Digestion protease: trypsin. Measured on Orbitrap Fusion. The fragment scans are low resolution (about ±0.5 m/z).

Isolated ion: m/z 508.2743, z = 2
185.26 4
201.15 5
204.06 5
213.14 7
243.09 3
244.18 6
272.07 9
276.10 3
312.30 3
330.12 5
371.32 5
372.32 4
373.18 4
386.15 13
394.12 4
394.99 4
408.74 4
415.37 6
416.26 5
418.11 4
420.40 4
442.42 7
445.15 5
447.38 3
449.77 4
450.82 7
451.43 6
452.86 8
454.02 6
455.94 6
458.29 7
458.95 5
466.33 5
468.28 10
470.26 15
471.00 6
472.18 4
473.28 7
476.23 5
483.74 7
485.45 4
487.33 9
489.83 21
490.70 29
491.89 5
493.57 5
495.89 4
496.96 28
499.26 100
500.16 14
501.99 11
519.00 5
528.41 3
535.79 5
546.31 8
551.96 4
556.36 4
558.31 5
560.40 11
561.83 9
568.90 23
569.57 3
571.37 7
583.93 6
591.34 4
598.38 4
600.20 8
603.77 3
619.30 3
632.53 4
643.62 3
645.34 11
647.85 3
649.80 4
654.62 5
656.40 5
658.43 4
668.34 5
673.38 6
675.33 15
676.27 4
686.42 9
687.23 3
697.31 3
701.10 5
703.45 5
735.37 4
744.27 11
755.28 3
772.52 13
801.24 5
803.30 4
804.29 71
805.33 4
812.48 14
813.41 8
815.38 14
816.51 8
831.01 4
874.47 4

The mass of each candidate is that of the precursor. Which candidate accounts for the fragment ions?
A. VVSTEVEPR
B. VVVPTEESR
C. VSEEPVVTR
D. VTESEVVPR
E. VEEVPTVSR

D, VTESEVVPR. Matched ions (b and y): 5 for A, 4 for B, 5 for C, 11 for D and 4 for E.

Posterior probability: 0.99
Peak identities: 201.15 b2; 272.07 y2; 330.12 b3; 371.32 y3; 470.26 y4; 499.26 precursor-18(2+); 546.31 b5; 645.34 b6; 668.34 y6-18; 686.42 y6; 687.23 y6 M+1; 744.27 b7; 815.38 y7; 816.51 y7 M+1